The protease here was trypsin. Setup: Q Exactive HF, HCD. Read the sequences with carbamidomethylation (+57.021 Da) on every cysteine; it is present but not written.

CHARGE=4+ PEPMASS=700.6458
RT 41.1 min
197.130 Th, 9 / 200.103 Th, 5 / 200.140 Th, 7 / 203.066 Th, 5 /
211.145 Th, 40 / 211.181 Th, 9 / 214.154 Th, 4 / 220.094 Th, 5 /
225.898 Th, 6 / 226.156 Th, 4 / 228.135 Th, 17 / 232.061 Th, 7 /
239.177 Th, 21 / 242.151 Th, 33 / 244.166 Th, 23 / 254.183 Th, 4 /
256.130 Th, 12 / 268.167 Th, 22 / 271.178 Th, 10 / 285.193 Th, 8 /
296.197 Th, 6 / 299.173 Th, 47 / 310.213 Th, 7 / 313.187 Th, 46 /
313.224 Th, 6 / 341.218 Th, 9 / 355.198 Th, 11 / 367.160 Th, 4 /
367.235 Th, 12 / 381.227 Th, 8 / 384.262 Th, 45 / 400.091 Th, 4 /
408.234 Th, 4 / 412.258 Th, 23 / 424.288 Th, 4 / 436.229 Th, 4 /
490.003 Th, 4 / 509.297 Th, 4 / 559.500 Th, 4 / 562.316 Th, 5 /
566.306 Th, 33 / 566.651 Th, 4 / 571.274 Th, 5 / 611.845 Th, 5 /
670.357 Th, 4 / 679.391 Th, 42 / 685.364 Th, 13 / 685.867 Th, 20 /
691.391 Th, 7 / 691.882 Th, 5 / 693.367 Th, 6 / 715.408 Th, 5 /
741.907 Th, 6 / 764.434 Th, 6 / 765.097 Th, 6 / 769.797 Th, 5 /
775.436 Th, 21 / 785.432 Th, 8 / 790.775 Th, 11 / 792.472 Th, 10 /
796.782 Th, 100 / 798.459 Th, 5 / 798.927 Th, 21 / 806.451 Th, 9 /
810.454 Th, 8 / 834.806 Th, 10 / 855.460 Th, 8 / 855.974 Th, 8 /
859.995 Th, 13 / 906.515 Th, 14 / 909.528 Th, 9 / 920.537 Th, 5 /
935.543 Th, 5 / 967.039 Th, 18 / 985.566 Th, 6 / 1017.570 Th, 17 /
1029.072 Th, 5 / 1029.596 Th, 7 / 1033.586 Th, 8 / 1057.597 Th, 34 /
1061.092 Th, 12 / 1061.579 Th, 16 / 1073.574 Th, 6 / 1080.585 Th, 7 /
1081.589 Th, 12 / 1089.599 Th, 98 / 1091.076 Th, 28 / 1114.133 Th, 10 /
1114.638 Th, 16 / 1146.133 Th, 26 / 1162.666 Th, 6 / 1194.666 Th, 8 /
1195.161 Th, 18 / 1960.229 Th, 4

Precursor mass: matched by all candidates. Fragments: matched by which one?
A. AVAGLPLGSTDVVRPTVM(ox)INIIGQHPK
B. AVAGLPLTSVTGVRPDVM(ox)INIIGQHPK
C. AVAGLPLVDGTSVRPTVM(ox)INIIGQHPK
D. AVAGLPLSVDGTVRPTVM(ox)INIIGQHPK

Option A. Looking at matched b and y ions, we get 21 for A, 16 for B, 18 for C and 18 for D.

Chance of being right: 99%
Peaks accounted for:
244.17: y(2)+
381.23: y(3)+
566.31: y(5)+
679.39: y(6)+
792.47: y(7)+
906.52: y(8)+
810.45: y(14)++
860.00: y(15)++
909.53: y(16)++
967.04: y(17)++
1017.57: y(18)++
1089.60: y(20)++
764.43: y(21)+++
1194.67: y(22)++
796.78: y(22)+++
242.15: b(3)+
299.17: b(4)+
412.26: b(5)+
1081.59: b(12)+
1061.09: b(21)++
1146.13: b(23)++
226.16: y(2)-H2O+
775.44: y(7)-NH3+
985.57: y(18)-CH4SO++
1057.60: y(20)-CH4SO++
1080.59: y(20)-H2O++
1162.67: b(13)-H2O+
214.15: a(3)+
271.18: a(4)+
384.26: a(5)+
200.14: internal IN-CO
211.15: internal LP
228.14: internal IN
268.17: internal GLP
341.22: internal INI
355.20: internal PLGS
436.23: internal IGQH
571.27: internal PLGSTD
1195.16: y(22)++ isotope